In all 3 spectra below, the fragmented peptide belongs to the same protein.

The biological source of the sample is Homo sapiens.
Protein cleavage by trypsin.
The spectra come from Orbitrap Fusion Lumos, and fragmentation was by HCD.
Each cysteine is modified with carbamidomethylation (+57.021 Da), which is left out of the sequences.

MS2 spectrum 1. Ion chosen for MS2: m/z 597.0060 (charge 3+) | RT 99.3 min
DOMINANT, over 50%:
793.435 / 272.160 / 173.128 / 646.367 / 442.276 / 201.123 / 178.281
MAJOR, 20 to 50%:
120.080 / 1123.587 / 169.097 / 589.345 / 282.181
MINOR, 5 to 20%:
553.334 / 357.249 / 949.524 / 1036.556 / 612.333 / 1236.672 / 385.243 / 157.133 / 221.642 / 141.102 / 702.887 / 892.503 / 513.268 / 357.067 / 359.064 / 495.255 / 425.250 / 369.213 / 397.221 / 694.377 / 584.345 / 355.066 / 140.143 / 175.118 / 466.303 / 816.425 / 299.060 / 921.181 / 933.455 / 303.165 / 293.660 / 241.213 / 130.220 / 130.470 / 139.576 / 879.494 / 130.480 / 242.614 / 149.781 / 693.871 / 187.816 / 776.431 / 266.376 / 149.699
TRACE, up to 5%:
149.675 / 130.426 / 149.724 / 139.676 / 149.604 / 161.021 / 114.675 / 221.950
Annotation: y1 (175.118); y4 (442.276); y4++ (221.642); y5 (589.345); y6 (646.367); y7 (793.435); y7++ (397.221); y8 (892.503); y9 (949.524); y10 (1036.556); y11 (1123.587); y12 (1236.672); y14++ (702.887); b2 (201.123); b3 (272.160); b4 (385.243); b6 (553.334); y4-NH3 (425.250); y14-NH3++ (694.377); b10-H2O (879.494); a2 (173.128); a4 (357.249); internal PA-CO (141.102); internal PA (169.097); internal AIP (282.181); internal PAIS (369.213); internal PAISSG (513.268); imm(F) (120.080)
Likeliest peptide: SIAIPAISSGVFGFPLGR, 99%

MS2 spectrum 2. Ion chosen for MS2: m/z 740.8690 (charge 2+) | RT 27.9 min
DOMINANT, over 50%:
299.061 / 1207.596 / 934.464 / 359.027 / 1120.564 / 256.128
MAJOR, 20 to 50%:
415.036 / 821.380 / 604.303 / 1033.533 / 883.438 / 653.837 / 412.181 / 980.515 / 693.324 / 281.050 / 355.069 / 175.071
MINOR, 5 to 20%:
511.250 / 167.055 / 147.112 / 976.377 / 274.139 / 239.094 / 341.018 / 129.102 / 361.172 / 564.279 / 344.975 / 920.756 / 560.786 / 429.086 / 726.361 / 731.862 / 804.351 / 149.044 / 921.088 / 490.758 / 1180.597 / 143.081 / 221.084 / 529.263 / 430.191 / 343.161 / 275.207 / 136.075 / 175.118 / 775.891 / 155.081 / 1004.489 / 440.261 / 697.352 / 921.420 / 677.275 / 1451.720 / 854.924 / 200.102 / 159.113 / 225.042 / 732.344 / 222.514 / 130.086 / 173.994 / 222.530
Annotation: y1 (147.112); y2 (275.207); y4 (564.279); y5 (693.324); y6 (821.380); y7 (934.464); y8 (1033.533); y9 (1120.564); y9++ (560.786); y10 (1207.596); y10++ (604.303); y11++ (653.837); y12++ (697.352); b2 (175.071); b3 (274.139); b4 (361.172); y1-H2O (129.102); y1-NH3 (130.086); y6-NH3 (804.351); b3-H2O (256.128); b4-H2O (343.161); b5-H2O (430.191); b6-H2O (529.263); p-H2O++ (731.862)
Likeliest peptide: SSVSSVLQECEKK, 99%

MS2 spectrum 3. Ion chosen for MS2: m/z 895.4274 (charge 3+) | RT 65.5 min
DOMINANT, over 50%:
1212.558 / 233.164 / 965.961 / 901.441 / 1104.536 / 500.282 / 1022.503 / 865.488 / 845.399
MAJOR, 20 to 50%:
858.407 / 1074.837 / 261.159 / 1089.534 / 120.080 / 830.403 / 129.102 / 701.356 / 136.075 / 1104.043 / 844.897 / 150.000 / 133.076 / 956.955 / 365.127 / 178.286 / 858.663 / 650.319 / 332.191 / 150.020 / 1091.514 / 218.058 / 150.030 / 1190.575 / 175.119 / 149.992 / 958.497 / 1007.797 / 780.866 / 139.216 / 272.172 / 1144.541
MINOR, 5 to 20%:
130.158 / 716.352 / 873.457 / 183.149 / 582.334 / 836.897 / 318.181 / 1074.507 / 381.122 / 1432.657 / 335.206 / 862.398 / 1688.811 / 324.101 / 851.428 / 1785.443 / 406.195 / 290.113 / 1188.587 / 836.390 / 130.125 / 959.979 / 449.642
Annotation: y3 (332.191); y5 (500.282); y8 (701.356); y9 (830.403); y10 (958.497); y11 (1089.534); y14++ (716.352); y15++ (780.866); y16++ (844.897); y17++ (901.441); y18++ (965.961); y19++ (1022.503); y20++ (1104.043); y22++ (1212.558); b2 (261.159); b3 (318.181); y1-H2O (129.102); y13-H2O++ (650.319); y16-NH3++ (836.390); y18-H2O++ (956.955); a2 (233.164); internal GC (218.058); internal CY (324.101); internal FGC (365.127); internal GCY (381.122); internal YIE (406.195); imm(F) (120.080); imm(Y) (136.075); y16-NH3++ 13C (836.897); y16++ 13C (845.399); y20++ 13C (1104.536)
Likeliest peptide: LFGCYIELQENEVMKEGGSPAGQK, 99%

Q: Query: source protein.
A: Protein mono-ADP-ribosyltransferase PARP14 (PARP14, Q460N5).